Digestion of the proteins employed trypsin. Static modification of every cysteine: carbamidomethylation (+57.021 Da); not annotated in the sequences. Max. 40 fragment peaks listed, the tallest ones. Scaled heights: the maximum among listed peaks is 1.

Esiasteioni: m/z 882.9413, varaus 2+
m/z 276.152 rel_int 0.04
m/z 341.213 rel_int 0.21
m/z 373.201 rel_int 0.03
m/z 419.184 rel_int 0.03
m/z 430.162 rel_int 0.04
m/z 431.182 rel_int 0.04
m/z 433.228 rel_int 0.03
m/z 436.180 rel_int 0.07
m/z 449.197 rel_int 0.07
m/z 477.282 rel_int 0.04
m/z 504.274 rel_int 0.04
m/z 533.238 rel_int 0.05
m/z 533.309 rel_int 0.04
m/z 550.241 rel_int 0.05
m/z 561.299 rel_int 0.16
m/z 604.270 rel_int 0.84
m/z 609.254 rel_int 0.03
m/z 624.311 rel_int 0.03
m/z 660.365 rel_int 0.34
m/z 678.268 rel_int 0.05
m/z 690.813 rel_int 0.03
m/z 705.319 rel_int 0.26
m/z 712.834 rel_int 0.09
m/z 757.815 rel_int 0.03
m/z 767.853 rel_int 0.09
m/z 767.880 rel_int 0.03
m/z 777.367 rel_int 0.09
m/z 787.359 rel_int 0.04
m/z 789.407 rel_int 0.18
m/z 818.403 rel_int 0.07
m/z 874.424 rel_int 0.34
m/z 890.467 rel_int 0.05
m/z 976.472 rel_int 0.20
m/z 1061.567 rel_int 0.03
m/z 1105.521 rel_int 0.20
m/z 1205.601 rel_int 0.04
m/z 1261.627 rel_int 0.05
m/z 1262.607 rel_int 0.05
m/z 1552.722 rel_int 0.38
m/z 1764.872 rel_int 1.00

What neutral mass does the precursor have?
In daltons, 1763.868, from (m/z − 1.00728) × 2.

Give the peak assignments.
- 276.152: y2+
- 436.180: y3+
- 604.270: y5+
- 705.319: y6+
- 818.403: y7+
- 976.472: y9+
- 1105.521: y10+
- 712.834: y13++
- 1552.722: y14+
- 341.213: b3+
- 504.274: b4+
- 561.299: b5+
- 660.365: b6+
- 789.407: b7+
- 890.467: b8+
- 767.853: y14-H2O++
- 874.424: parent-NH3++
- 1764.872: parent+
- 449.197: int(YGVE)

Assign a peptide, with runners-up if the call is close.
LVQYGVETGLTPACEK
Conf.: 99%